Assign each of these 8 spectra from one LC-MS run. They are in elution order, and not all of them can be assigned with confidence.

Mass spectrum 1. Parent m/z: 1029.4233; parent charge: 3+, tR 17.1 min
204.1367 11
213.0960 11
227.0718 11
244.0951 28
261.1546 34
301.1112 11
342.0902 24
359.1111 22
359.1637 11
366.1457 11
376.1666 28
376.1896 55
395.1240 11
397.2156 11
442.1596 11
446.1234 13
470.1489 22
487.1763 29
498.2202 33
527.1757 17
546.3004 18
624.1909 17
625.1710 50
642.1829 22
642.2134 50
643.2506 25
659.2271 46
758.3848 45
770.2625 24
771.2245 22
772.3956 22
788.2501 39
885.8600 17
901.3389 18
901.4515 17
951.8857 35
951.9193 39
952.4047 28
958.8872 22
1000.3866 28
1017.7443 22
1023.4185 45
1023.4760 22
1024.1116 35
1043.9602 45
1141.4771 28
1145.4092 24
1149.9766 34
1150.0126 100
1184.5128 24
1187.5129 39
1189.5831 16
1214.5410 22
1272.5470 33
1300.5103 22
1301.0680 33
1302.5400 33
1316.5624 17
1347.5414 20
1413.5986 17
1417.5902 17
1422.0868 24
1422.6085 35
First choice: none found
Neutral mass: 3085.248 Da

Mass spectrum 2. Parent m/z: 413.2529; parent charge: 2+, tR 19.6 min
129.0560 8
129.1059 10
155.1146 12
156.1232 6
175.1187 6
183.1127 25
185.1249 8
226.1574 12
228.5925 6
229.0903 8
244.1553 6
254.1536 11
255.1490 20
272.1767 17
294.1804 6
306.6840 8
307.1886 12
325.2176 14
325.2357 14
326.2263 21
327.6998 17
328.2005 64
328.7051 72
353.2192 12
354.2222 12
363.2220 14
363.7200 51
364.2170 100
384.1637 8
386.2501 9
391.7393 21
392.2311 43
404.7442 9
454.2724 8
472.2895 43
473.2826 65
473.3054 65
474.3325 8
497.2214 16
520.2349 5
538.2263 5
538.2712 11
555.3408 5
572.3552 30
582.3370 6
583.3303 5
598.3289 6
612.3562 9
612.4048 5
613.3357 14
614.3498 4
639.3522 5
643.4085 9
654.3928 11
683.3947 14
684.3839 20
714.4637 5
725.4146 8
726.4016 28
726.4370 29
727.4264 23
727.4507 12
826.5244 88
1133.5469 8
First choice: no reliable match
Neutral mass: 824.491 Da

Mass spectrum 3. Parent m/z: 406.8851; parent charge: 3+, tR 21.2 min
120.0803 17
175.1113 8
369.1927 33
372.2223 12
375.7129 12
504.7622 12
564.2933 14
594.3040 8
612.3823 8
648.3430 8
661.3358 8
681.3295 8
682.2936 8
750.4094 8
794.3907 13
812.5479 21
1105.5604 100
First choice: IPEEPLDLHR, probability 65%
Neutral mass: 1217.633 Da
Labelled peaks: 369.1927 = y9^3; 375.7129 = y6^2; 504.7622 = y8^2; 661.3358 = b6-H2O; 750.4094 = y6; 794.3907 = b7; 1105.5604 = y9

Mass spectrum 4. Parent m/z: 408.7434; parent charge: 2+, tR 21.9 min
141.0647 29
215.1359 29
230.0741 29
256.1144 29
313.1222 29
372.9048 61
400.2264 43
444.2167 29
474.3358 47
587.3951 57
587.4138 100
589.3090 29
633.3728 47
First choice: NDITLLK, probability 40%; else NDLTIIK, probability 40%
Leucine and isoleucine cannot be told apart here.
Neutral mass: 815.472 Da
Labelled peaks (first sequence): 215.1359 = int. IT; 230.0741 = b2; 400.2264 = precursor-NH3^2; 444.2167 = b4; 474.3358 = y4; 587.4138 = y5

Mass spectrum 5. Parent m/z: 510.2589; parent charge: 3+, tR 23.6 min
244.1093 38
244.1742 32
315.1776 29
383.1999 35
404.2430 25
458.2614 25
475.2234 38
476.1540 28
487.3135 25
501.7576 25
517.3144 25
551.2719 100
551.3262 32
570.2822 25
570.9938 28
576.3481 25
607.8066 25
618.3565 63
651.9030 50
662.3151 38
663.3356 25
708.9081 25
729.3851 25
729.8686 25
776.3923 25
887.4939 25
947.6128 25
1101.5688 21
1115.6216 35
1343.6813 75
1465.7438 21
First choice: ANELVDDDVWKPK, probability 90%
Backbone bonds with an ion: 7 of 12
Neutral mass: 1527.755 Da
Labelled peaks: 244.1742 = y2; 501.7576 = y8^2; 551.2719 = y9^2; 607.8066 = y10^2; 663.3356 = y11-H2O^2; 729.3851 = y12^2; 887.4939 = y7; 1101.5688 = y9; 1343.6813 = y11

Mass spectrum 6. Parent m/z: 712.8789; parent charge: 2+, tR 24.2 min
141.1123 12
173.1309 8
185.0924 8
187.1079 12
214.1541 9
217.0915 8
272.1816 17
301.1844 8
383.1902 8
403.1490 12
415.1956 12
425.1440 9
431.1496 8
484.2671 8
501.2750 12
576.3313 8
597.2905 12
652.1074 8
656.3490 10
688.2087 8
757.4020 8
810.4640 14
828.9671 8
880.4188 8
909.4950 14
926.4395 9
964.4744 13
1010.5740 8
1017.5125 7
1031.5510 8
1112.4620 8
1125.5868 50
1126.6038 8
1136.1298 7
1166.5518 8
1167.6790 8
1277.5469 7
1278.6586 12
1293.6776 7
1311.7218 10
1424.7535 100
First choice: IWDTVNAEHVLK, probability 95%
Backbone bonds with an ion: 6 of 11
Neutral mass: 1423.743 Da
Labelled peaks: 272.1816 = a2; 415.1956 = b3; 597.2905 = b5-H2O; 656.3490 = y11^2; 810.4640 = y7; 909.4950 = y8; 1010.5740 = y9; 1125.5868 = y10; 1126.6038 = y10+i; 1278.6586 = b11; 1293.6776 = y11-H2O; 1311.7218 = y11; 1424.7535 = precursor

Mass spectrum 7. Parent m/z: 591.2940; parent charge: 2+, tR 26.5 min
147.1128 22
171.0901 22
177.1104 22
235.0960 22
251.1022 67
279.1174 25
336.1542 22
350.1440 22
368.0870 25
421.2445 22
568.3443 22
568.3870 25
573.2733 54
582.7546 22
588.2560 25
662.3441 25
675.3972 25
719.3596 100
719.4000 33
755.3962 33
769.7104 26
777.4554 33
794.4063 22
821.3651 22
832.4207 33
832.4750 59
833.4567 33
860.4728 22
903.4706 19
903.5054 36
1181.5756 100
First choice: DYAIGC(cam)ELIK, probability 90%
Backbone bonds with an ion: 5 of 9
Neutral mass: 1180.573 Da
Labelled peaks: 147.1128 = y1; 251.1022 = a2; 350.1440 = b3; 662.3441 = y5; 719.3596 = y6; 832.4750 = y7; 903.5054 = y8

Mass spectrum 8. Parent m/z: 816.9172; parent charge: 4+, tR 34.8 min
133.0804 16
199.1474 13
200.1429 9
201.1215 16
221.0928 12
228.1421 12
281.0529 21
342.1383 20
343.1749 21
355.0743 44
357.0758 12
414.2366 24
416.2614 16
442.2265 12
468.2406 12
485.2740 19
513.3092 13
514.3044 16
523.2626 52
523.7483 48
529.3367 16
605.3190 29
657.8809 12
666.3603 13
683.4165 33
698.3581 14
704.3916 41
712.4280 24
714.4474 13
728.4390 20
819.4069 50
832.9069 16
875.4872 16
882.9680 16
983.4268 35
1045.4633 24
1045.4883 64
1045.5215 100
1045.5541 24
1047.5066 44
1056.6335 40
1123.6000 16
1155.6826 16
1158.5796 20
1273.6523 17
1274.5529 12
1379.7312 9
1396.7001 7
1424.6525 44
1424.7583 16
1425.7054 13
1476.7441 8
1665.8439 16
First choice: VVSQVAVPNKELDDGNVNLDIPEDVMEAVR, probability 90%
Backbone bonds with an ion: 13 of 29
Neutral mass: 3263.640 Da
Labelled peaks: 199.1474 = b2; 342.1383 = int. PED; 414.2366 = b4; 485.2740 = int. NKEL; 513.3092 = b5; 523.2626 = y9^2; 605.3190 = y5; 666.3603 = b7-NH3; 683.4165 = b7; 704.3916 = y6; 819.4069 = y7; 882.9680 = b17^2; 1045.4883 = y9; 1045.5215 = b20-NH3^2; 1158.5796 = y10; 1273.6523 = y11; 1379.7312 = b13; 1476.7441 = b14-H2O; 1665.8439 = b16

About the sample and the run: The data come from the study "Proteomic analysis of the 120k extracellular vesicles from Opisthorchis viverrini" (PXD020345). This sample is of Opisthorchis viverrini origin. Recorded for this sample: material: 120k extracellular vesicles from adult worm excretory/secretory products; medium: RPMI 1640 with 1% glucose; extract: intravesicular cargo proteins (sonication release); fraction: gel slice 2. Protease for the digest: trypsin. Data acquired on TripleTOF 6600.